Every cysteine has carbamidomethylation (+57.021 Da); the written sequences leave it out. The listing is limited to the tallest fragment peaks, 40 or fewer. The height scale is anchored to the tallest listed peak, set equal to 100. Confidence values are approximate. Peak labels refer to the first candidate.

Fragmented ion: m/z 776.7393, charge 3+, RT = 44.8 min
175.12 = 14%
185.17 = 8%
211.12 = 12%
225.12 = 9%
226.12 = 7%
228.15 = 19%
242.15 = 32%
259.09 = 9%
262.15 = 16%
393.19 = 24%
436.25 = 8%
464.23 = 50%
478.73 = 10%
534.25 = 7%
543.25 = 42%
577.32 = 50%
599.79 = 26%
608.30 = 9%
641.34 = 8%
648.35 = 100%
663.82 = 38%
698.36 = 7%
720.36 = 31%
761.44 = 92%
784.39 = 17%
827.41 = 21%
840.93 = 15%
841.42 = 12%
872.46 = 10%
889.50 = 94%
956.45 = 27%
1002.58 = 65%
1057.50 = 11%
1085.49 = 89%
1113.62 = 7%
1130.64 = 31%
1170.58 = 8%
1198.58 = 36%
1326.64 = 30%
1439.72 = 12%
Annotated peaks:
175.12	y1
211.12	b2-17
226.12	int PQ
228.15	b2
242.15	int LQ
259.09	int EE
262.15	y2
393.19	y3
436.25	y8-18^2
464.23	y4
478.73	b9^2
534.25	b10-18^2
543.25	b10^2
577.32	y5
599.79	b11^2
641.34	b6
648.35	y6
663.82	b12^2
698.36	b7
720.36	b13^2
761.44	y7
784.39	b14^2
827.41	b8
840.93	b15^2
872.46	y8-17
889.50	y8
956.45	b9
1002.58	y9
1057.50	a10
1085.49	b10
1113.62	y10-17
1130.64	y10
1170.58	a11
1198.58	b11
1326.64	b12
1439.72	b13
Peptide candidates:
1) ARPQTSGEEELQLQLALAMSR: very strong, 99%
PTMs: none
Chemical formula: C97H166N30O34S
Calculated mass: 2327.1903 Da
Share of listed intensity explained: 97%
Cleavages seen: 16 of 20
Stretches of unproven order: A1-R2, P3-S6

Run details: Sample origin: Homo sapiens. The data were collected using HCD fragmentation.